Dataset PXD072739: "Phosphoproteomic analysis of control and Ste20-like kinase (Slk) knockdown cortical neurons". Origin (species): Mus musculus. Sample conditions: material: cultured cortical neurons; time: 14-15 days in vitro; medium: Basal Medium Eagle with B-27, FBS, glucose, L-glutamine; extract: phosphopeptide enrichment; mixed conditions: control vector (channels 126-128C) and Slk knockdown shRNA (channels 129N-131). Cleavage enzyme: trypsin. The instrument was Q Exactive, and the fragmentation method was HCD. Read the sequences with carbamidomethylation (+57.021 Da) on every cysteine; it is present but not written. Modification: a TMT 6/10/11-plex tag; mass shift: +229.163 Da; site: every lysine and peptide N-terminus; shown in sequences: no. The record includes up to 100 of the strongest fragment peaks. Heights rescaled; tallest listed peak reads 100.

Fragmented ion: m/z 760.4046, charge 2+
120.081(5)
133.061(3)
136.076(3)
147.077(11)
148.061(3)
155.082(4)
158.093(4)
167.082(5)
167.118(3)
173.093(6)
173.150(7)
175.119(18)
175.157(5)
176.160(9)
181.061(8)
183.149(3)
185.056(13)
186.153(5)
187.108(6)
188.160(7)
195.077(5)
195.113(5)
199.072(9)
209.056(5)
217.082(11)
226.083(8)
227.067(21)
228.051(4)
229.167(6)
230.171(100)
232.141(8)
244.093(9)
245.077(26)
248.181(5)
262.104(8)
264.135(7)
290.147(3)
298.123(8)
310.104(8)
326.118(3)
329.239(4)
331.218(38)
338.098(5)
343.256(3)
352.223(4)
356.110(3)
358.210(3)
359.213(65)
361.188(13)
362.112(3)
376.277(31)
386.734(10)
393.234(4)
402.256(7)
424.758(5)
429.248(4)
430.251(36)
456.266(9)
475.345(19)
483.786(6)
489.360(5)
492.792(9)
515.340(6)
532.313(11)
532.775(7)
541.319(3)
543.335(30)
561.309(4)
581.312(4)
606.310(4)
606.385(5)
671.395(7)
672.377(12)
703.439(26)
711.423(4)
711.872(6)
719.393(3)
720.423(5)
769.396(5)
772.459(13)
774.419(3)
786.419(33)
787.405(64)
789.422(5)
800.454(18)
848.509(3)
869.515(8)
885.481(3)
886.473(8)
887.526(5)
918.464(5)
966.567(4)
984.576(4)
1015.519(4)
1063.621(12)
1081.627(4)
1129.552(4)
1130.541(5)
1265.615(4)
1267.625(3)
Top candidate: EPPPS[+79.9663]PMVK - secure
Modified residues: phosphorylation on S5; Calculated monoisotopic mass: 1518.7923 Da; Precursor error: +1.5 ppm; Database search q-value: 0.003; Protein match: Arf-GAP with GTPase, ANK repeat and PH domain-containing protein 2 (Agap2, Q3UHD9); Location: 817-825; Taxon: Mus musculus; Order not fixed by the main ion series: P3-S5
Peak identities: {"y1": 376.277, "y2": 475.345, "y3": 606.385, "y4": 703.439, "y4++": 352.223, "y7++": 532.775, "b1": 359.213, "b2": 456.266, "y5-H3PO4": 772.459, "y5-H3PO4++": 386.734, "y6-H3PO4": 869.515, "y7-H3PO4": 966.567, "y7-H3PO4++": 483.786, "y8-H3PO4": 1063.621, "y8-H3PO4++": 532.313, "b5-H3PO4": 719.393, "a1": 331.218, "p-H3PO4++": 711.423, "PPS[+79.9663] internal": 362.112, "cleaved tag": 230.171}